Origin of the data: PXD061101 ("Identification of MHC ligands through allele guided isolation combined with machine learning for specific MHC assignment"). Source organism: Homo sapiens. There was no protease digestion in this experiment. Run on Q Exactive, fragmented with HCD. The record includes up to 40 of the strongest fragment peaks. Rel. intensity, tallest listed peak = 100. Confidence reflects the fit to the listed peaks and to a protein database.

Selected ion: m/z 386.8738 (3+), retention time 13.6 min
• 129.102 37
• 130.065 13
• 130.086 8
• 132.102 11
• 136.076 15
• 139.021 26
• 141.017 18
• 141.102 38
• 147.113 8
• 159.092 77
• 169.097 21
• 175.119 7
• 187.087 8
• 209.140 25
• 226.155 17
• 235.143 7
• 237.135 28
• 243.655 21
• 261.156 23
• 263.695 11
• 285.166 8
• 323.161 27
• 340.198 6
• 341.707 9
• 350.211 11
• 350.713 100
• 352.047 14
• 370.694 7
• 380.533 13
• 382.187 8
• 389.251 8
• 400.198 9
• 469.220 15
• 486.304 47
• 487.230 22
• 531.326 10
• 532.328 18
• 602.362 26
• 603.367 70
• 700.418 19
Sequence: HVYSWPKNK
ID confidence: very high, 99%
Modifications: none
Chemical formula: C55H79N15O13
Error: +1.2 ppm
Intensity explained: 42%
Fragment ions:
y1: 147.113
y2: 261.156
y3: 389.251
y4: 486.304
y4^2: 243.655
b2: 237.135
b3: 400.198
b4: 487.230
y1-18: 129.102
y1-17: 130.086
y4-17^2: 235.143
b3-18: 382.187
b4-18: 469.220
a2: 209.140
internal-PKN: 340.198
imm(Y): 136.076
imm(W): 159.092